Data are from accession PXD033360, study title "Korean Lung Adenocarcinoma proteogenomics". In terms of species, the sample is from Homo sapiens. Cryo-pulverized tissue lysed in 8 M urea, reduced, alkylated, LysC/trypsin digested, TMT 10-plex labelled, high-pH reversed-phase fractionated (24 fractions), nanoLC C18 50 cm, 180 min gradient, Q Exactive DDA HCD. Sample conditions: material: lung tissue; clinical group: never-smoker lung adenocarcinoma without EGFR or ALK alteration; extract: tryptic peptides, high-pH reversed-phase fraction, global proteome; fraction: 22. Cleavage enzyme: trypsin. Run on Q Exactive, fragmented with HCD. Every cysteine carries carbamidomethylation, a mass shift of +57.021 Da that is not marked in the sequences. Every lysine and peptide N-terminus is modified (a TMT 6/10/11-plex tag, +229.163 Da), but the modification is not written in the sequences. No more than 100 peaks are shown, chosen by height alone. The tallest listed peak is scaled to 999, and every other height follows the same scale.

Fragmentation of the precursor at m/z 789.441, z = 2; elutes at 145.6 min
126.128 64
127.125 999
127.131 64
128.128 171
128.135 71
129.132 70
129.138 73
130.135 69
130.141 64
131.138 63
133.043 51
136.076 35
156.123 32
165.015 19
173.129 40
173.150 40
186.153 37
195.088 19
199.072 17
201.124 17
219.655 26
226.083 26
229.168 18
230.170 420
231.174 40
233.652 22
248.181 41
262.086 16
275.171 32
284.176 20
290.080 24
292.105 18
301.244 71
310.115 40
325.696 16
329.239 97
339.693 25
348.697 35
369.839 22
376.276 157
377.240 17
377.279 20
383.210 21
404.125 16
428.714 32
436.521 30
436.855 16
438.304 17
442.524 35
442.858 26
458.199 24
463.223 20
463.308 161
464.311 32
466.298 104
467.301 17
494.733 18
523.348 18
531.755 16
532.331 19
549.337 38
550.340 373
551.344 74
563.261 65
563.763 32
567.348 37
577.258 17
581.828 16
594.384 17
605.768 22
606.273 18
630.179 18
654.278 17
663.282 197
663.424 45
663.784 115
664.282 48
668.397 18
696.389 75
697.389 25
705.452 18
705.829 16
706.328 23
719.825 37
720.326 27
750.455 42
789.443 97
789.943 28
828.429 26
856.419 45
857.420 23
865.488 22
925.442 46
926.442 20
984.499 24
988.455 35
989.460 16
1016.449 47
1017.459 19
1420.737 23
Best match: FTNTYQAFK, highly likely, 90%
Mods: only the fixed ones
Molecular formula: C69[13C]8H114N14[15N]2O19
Calculated mass: 1576.8655 Da
Matched intensity: 45%
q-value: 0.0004
Measured neutral mass: 1576.867 Da
Order not fixed by the main ion series: T2-Q6
Annotated peaks:
tag reporter	126.128
tag reporter	127.125
tag reporter	127.131
tag reporter	128.128
tag reporter	128.135
tag reporter	129.132
tag reporter	129.138
tag reporter	130.135
tag reporter	130.141
tag reporter	131.138
imm(Y)	136.076
intact tag	230.170
intact tag M+1	231.174
y1+	376.276
b1+	377.240
y1+ M+1	377.279
y2+	523.348
y3+	594.384
p++	789.443
p++ M+1	789.943
b6+	984.499